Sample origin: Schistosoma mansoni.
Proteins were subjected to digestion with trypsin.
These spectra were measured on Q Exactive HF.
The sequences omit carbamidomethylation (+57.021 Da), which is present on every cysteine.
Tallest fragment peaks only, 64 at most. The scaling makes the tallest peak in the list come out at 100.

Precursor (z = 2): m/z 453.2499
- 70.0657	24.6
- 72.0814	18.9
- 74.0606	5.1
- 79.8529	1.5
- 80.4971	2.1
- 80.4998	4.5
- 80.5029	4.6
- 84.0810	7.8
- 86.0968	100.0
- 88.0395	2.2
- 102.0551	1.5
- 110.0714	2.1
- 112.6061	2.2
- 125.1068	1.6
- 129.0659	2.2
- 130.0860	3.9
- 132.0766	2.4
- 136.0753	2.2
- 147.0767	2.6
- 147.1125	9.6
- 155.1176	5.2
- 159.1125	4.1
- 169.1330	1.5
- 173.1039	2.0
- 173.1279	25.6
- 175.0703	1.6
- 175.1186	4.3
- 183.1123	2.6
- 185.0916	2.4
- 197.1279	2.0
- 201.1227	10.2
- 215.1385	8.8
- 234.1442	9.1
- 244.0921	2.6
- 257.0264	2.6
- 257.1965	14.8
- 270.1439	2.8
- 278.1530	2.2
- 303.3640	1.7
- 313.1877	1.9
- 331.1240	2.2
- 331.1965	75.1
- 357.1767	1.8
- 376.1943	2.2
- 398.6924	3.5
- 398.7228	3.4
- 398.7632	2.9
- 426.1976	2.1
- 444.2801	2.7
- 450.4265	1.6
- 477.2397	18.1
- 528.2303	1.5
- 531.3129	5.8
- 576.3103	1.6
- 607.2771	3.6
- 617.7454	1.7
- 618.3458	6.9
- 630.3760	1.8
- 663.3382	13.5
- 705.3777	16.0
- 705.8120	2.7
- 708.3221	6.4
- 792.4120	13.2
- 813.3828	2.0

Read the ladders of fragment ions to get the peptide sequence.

Precursor at m/z 453.2499 and 2+, hence neutral mass 904.485 Da.

y ladder from the C-terminus, baseline water + proton = 19.018:
y1 147.1125: +128.0947 = K
y2 234.1442: +87.0317 = S
y3 331.1965: +97.0523 = P
y4 444.2801: +113.0836 = L/I
y5 531.3129: +87.0328 = S
y6 618.3458: +87.0329 = S
y7 705.3777: +87.0319 = S
y8 792.4120: +87.0343 = S
Interval from the last y ion to the full peptide (MH+): 113.08 = L/I

The peptide in the match is LSSSSIPSK, at 904.487 Da by calculation. The mass differences alone cannot distinguish L from I.

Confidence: almost certain
Annotated peaks: imm(L/I) 86.0968, y3 331.1965, a2 173.1279, imm(P) 70.0657, y7 705.3777, y8 792.4120, b2 201.1227, y1 147.1125, y2 234.1442, imm(K-NH3) 84.0810, y6 618.3458, y5 531.3129, y1-NH3 130.0860, b3-H2O 270.1439, y4 444.2801, b2-H2O 183.1123, internal-SS-CO 147.0767, internal-PS 185.0916, y3-H2O 313.1877, b4-H2O 357.1767, internal-SS 175.0703